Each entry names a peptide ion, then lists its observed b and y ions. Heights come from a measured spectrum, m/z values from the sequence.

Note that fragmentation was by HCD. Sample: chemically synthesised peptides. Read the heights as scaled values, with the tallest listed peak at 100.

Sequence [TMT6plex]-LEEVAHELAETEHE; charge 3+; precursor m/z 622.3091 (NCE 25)
148.060: 10 (y1)
285.119: 34 (y2)
343.254: 2 (b1)
414.162: 6 (y3)
454.756: 56 (b6^2)
472.297: 4 (b2)
515.210: 10 (y4)
519.277: 100 (b7^2)
547.741: 34 (y9^2)
575.819: 44 (b8^2)
583.260: 6 (y10^2)
601.339: 18 (b3)
611.337: 27 (b9^2)
632.794: 5 (y11^2)
644.252: 9 (y5)
675.859: 24 (b10^2)
700.408: 16 (b4)
715.289: 28 (y6)
726.383: 11 (b11^2)
771.445: 51 (b5)
790.904: 50 (b12^2)
828.373: 48 (y7)
957.416: 32 (y8)
1094.475: 5 (y9)

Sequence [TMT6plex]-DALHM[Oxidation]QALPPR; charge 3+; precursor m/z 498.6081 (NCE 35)
175.119: 25 (y1)
185.116: 3 (y3^2)
272.172: 7 (y2)
333.692: 70 (b4^2)
345.197: 22 (b1)
369.224: 53 (y3)
407.210: 21 (b5^2)
414.723: 3 (y7^2)
416.234: 33 (b2)
482.309: 28 (y4)
506.758: 16 (b7^2)
529.318: 100 (b3)
553.346: 42 (y5)
563.300: 4 (b8^2)
660.353: 2 (b10^2)
666.377: 19 (b4)
681.404: 30 (y6)
813.413: 2 (b5)
828.440: 3 (y7)

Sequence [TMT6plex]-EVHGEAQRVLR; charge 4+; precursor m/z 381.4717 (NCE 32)
175.119: 16 (y1)
288.203: 8 (y2)
298.174: 8 (b3^2)
326.684: 3 (b4^2)
355.869: 17 (y9^3)
359.213: 55 (b1)
371.738: 14 (y6^2)
379.539: 3 (b8^3)
387.271: 8 (y3)
388.891: 2 (y10^3)
391.206: 7 (b5^2)
426.724: 4 (b6^2)
436.259: 7 (y7^2)
458.281: 54 (b2)
464.770: 100 (y8^2)
490.754: 2 (b7^2)
533.299: 14 (y9^2)
582.833: 3 (y10^2)
595.340: 3 (b3)
781.404: 1 (b5)
928.532: 1 (y8)